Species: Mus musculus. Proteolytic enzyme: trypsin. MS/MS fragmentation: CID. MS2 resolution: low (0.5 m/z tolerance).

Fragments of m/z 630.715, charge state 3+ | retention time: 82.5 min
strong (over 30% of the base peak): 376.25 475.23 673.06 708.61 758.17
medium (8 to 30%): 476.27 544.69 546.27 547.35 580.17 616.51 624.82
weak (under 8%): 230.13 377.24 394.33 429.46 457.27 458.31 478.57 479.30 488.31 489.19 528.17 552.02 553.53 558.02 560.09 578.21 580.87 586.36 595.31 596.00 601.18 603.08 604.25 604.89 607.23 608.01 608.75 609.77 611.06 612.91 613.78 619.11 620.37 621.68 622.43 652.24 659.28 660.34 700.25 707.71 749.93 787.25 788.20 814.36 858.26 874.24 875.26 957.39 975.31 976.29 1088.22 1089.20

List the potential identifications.
  [+229.1629]-TTLESLTQQLAVK[+229.1629] - almost certain, 99%

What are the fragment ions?
y1 at 376.25 | y1 isotope at 377.24 | y2-H2O at 457.27 | y2 at 475.23 | y2 isotope at 476.27 | b7 2+ at 488.31 | y3 at 546.27 | y3 isotope at 547.35 | y9 2+ at 608.75 | b9 2+ at 616.51 | p-H2O 3+ at 624.82 | y4 at 659.28 | y4 isotope at 660.34 | b10 2+ at 673.06 | b11 2+ at 708.61 | b12 2+ at 758.17 | b6 at 874.24 | b6 isotope at 875.26 | b7 at 975.31 | b7 isotope at 976.29

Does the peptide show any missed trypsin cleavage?
No missed sites.